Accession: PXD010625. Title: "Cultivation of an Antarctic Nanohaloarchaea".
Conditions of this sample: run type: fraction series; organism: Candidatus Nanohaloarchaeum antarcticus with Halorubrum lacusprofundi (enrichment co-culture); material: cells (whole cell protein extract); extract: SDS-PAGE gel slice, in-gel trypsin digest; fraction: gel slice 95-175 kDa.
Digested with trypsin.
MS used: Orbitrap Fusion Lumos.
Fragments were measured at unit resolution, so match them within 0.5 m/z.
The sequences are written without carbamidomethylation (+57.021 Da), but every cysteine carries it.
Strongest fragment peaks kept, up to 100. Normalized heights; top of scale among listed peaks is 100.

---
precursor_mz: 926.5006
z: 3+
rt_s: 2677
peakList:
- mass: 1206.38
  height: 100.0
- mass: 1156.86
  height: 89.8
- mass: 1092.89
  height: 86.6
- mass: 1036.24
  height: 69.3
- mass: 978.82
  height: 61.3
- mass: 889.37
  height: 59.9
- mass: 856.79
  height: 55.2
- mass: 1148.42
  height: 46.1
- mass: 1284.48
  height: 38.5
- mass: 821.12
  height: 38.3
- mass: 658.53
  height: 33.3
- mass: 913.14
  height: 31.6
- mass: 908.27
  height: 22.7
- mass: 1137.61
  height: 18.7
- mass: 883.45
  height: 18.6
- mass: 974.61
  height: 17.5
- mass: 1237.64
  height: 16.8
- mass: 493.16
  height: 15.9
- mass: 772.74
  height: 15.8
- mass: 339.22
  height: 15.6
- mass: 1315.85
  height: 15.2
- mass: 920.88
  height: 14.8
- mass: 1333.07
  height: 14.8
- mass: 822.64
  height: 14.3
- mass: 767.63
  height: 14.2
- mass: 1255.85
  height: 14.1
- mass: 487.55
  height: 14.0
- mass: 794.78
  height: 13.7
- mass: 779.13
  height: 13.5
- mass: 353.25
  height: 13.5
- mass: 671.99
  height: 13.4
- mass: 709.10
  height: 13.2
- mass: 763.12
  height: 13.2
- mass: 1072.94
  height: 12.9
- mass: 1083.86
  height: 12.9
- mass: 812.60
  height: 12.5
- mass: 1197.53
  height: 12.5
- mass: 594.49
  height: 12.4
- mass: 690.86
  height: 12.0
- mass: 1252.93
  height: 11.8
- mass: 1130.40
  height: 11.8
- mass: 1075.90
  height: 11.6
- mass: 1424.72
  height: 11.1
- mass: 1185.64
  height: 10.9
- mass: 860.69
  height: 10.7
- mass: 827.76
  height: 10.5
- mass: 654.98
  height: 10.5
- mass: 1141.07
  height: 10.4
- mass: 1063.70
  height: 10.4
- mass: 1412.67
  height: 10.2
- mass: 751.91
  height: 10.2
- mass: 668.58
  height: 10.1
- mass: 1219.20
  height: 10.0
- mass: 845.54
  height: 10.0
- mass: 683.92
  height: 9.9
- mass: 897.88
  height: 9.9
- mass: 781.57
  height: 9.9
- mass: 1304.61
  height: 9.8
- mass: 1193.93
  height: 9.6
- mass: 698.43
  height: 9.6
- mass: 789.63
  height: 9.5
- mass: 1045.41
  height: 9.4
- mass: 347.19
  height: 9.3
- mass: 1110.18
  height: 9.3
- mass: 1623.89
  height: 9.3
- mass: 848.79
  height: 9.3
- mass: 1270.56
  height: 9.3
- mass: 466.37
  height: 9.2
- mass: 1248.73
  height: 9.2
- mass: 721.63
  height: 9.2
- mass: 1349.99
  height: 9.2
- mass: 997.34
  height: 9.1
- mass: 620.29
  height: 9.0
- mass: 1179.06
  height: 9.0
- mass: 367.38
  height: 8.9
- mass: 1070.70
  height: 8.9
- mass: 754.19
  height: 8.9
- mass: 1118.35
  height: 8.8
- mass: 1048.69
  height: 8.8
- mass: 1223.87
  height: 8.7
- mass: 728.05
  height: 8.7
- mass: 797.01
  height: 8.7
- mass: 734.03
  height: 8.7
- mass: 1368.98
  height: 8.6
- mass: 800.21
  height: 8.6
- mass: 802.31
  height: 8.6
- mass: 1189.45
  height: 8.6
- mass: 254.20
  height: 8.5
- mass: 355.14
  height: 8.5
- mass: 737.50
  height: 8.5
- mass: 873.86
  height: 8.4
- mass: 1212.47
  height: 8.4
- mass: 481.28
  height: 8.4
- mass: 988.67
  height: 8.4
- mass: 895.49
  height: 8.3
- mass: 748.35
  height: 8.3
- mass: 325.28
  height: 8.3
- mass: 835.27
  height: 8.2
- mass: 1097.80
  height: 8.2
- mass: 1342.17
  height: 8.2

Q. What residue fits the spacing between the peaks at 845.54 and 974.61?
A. A gap of 129.07 fits glutamate (E), residue mass 129.04.

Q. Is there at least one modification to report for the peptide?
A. No reportable modification.

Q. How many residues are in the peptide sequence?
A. 26 residues.

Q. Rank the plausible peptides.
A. LPGVVQLDMLAPLDLLDERGLGDATR
Certainty: 99%

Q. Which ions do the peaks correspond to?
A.
347.19,y3
367.38,b4
466.37,b5
594.49,b6
658.53,y12++
772.74,y14++
821.12,y15++
822.64,b8
845.54,y8
856.79,y16++ or y24+++
913.14,y17++
920.88,parent-H2O+++
974.61,y9
978.82,y18++
1036.24,y19++
1045.41,b19++
1048.69,b10-H2O
1092.89,y20++
1130.40,b21++
1137.61,b11
1156.86,y21++
1206.38,y22++
1255.85,y23++
1284.48,y24++
1315.85,y12
1333.07,y25++

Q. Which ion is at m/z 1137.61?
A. You are looking at b11 at m/z 1137.61, which corresponds to the first 11 residues (LPGVVQLDMLA), charge 1+.

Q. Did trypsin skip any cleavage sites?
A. 1 altogether: after R19.

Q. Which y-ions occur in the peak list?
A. y3, y8, y9, y12, y14, y15, y17, y18, y19, y20, y21, y22, y23, y24 and y25.